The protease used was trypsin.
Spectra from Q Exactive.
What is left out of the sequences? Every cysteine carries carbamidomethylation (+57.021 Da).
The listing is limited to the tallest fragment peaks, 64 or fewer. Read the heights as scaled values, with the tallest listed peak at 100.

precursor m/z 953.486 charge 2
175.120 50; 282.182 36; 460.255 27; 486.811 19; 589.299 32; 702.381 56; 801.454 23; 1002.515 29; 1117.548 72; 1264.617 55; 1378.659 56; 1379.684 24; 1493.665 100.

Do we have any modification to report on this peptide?
No.

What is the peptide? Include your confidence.
VSIIDNFDNSVIEAVDR
Certainty: confident, 99%
Alternative assignments: nothing close

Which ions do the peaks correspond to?
y13 1493.67, y10 1117.55, y6 702.38, y12 1378.66, y11 1264.62, y1 175.12, b3-H2O 282.18, y5 589.30, y9 1002.52, y4 460.26, y7 801.45